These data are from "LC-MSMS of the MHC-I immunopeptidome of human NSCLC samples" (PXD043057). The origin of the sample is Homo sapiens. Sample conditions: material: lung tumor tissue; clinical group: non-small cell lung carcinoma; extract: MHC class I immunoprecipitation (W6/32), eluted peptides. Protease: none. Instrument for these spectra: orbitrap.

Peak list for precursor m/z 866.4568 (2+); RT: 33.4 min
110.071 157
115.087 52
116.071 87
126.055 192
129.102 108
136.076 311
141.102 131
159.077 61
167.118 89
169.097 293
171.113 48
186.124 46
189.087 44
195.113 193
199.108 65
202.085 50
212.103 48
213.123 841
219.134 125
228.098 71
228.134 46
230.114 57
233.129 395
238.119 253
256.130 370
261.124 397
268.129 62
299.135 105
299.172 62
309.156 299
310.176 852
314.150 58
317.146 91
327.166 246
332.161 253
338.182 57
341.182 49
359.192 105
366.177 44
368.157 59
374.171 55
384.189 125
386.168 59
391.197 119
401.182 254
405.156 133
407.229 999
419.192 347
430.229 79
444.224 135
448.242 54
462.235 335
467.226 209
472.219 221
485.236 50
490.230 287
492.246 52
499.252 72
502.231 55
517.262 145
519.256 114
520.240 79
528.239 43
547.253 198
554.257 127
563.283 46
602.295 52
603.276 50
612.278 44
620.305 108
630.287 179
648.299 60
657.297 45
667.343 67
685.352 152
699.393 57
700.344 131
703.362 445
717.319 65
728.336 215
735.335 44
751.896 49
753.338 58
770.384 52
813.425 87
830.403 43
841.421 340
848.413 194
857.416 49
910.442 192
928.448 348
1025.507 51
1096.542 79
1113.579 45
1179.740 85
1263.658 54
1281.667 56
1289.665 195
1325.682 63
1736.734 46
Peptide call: APSTYAHLSPAKTPPPP
Reliability: probable, 90%
Alternative assignments: APSYTAHLSPAKTPPPP, outside chance, 5%
Calculated monoisotopic mass: 1730.8992 Da | Mass error: -0.1 ppm | Intensity explained: 46% | Bonds covered: 12 of 16 | Protein's organism: Homo sapiens | Measured neutral mass: 1730.899 Da | Order not fixed by the main ion series: A1-P2, T4-Y5, A6-H7, K12-T13
Labelled peaks (best match): 116.071 = y1 | 213.123 = y2 | 310.176 = y3 | 407.229 = y4 | 169.097 = b2 | 256.130 = b3 | 520.240 = b5 | 728.336 = b7 | 841.421 = b8 | 928.448 = b9 | 1025.507 = b10 | 1096.542 = b11 | 1325.682 = b13 | 195.113 = y2-H2O | 238.119 = b3-H2O | 502.231 = b5-H2O | 910.442 = b9-H2O | 703.362 = b14-NH3 2+ | 141.102 = a2 | 228.134 = a3 | 492.246 = a5 | 700.344 = a7 | 813.425 = a8 | 171.113 = TP-CO internal | 189.087 = ST internal | 199.108 = TP internal | 338.182 = HLS internal | 657.297 = PSTYAH internal | 110.071 = imm H | 136.076 = imm Y